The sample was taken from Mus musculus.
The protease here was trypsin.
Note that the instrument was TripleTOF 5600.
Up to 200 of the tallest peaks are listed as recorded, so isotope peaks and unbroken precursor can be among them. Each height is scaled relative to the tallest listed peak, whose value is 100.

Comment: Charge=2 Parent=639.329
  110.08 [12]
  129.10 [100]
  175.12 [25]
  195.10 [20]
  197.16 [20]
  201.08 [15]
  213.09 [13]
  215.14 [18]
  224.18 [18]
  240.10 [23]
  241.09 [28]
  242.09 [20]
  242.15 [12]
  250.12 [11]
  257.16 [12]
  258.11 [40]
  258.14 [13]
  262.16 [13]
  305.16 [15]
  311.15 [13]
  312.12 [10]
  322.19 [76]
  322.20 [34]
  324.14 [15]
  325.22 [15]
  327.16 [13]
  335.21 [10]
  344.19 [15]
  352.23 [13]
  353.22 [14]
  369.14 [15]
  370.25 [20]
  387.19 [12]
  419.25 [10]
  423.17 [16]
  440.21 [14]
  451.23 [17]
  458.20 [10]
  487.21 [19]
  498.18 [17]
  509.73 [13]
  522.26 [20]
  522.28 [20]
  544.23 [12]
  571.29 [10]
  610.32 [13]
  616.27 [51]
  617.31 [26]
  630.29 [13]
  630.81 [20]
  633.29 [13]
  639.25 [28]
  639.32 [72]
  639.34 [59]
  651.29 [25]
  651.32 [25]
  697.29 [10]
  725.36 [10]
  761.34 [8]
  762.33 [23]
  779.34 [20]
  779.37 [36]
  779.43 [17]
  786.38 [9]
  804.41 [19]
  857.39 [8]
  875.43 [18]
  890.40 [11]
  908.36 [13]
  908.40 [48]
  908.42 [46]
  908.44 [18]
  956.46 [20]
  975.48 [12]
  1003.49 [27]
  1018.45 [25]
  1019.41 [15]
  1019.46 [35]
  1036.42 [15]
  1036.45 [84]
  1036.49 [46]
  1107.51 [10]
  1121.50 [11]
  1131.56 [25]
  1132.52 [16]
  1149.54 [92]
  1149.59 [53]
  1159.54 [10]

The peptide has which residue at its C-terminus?
Arginine [R].

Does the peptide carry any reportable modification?
No, none to report.

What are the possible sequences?
KLQEQEAEFR
ID confidence: very high

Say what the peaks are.
1149.54: y9, 322.19: y2, 639.32: precursor^2, 908.40: y7, 1036.49: y8, 779.37: y6, 1019.46: y8-17, 175.12: y1, 651.32: y5, 1018.45: y8-18, 1131.56: y9-18, 762.33: y6-17, 370.25: b3, 630.81: precursor-17^2, 522.26: y4, 956.46: b8, 451.23: y3, 1132.52: y9-17, 305.16: y2-17, 353.22: b3-17, 352.23: b3-18, 610.32: b5-17, 633.29: y5-18, 509.73: y8-18^2, 890.40: y7-18, 761.34: y6-18

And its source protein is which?
Rootletin (Crocc, Q8CJ40), residues 1352 to 1361.

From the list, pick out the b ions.
b3 and b8.

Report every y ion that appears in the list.
y1, y2, y3, y4, y5, y6, y7, y8 and y9.